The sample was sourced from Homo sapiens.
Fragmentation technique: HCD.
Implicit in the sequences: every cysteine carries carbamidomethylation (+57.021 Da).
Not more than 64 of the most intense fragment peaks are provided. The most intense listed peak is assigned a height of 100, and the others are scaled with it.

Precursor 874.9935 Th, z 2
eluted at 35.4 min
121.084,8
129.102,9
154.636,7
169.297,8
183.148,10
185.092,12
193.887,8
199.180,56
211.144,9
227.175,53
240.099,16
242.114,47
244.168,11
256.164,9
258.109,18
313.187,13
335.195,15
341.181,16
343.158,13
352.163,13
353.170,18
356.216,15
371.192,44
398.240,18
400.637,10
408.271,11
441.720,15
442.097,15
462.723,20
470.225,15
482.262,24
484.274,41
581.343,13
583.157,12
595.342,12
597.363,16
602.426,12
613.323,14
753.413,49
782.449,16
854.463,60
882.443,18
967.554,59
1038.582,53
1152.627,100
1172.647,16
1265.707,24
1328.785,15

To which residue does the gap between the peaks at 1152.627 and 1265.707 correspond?
The gap comes to 113.080. The residue that fits is leucine or isoleucine (L/I), residue mass 113.084.

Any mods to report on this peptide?
Nope.

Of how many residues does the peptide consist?
16 residues in total.

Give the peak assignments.
129.102 y1-H2O | 199.180 a2 | 227.175 b2 | 240.099 internal-EQ-H2O | 258.109 internal-EQ | 335.195 y3 | 356.216 b3 | 371.192 internal-LEQ | 482.262 y4 | 484.274 b4 | 595.342 y5 | 597.363 b5 | 753.413 y7 | 782.449 b7 | 854.463 y8 | 967.554 y9 | 1038.582 y10 | 1152.627 y11 | 1265.707 y12

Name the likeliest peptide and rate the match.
{"ILEQINALTGTLFTSK": "99%"}